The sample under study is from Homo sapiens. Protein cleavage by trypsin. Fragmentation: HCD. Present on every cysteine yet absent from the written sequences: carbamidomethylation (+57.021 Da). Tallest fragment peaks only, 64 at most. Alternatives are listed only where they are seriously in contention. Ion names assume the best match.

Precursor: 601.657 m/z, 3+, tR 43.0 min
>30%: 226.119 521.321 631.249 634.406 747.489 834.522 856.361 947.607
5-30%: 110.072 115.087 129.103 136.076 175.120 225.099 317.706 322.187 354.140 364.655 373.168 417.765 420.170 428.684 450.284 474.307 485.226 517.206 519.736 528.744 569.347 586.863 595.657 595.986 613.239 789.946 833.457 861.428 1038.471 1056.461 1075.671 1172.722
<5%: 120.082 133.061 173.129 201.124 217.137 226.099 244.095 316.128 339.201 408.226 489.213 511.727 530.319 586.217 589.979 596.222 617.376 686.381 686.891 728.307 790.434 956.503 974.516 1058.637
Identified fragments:
ion	m/z
y1 +R	175.12
y2 +F	322.19
y3 +K	450.28
y4 +A	521.32
y5 +L	634.41
y5 2+	317.71
y6 +L	747.49
y7 +S	834.52
y7 2+	417.77
y8 +L	947.61
y8 2+	474.31
y9 +Q	1075.67
y10 +P	1172.72
y10 2+	586.86
y14 2+	833.46
b2 +HS	225.10
b3 +E	354.14
b4 +Y	517.21
b5 +N	631.25
b5 2+	316.13
b6 +P	728.31
b6 2+	364.66
b7 +Q	856.36
b7 2+	428.68
b8 2+ +L	485.23
b9 2+ +S	528.74
y5-NH3	617.38
y9-NH3	1058.64
b5-H2O	613.24
b7-NH3 2+	420.17
b9-H2O	1038.47
b9-H2O 2+	519.74
a4	489.21
precursor-H2O 3+	595.66
precursor-NH3 3+	595.99
internal LS-CO	173.13
internal LS	201.12
internal PQ	226.12
internal PQL	339.20
imm. H	110.07
imm. F	120.08
imm. Y	136.08
b2 13C	226.10
Best candidate: HSEYNPQLSLLAKFR [very high]
PTMs: none | Calculated monoisotopic mass: 1801.9475 Da | Intensity explained: 87% | From protein: Mothers against decapentaplegic homolog 9 (SMAD9, O15198) | Residues: 147-161 | Observed mass: 1801.949 Da | Order not shown by the fragments: none